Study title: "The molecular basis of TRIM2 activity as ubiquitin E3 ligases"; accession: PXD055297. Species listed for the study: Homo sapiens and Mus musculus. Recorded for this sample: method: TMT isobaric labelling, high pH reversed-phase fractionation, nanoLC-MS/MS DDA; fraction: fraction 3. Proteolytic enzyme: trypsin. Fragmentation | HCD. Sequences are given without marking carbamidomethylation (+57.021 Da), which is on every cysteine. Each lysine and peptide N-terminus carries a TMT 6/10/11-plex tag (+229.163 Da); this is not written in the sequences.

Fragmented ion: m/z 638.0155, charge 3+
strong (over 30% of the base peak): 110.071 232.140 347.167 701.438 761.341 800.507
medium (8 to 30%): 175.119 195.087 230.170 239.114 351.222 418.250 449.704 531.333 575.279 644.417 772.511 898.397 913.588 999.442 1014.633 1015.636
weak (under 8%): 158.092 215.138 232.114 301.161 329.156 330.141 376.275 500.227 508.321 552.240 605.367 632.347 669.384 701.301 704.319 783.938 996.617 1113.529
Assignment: STLLGVLTHGELDN(+0.98)GR [0.99]
Molecular formula: C79[13C]4H139N22[15N]O28
Calculated mass: 1911.0264 Da
Precursor mass error: -0.9 ppm
Share of listed intensity explained: 90%
Neutral mass: 1911.025 Da
Residues whose order the peaks leave open: S1-T2, L12-D13
Peak annotations:
* 110.071 = imm. H
* 158.092 = y1-NH3
* 175.119 = y1
* 195.087 = HG internal
* 215.138 = TL internal
* 230.170 = intact tag
* 232.140 = y2
* 239.114 = TH internal
* 329.156 = y3-H2O
* 330.141 = y3-NH3
* 347.167 = y3
* 418.250 = b2
* 449.704 = y8(2+)
* 500.227 = y9(2+)
* 531.333 = b3
* 575.279 = y5
* 644.417 = b4
* 669.384 = b11(2+)
* 701.438 = b5
* 704.319 = y6
* 761.341 = y7
* 772.511 = a6
* 800.507 = b6
* 898.397 = y8
* 913.588 = b7
* 999.442 = y9
* 1014.633 = b8
* 1015.636 = b8+i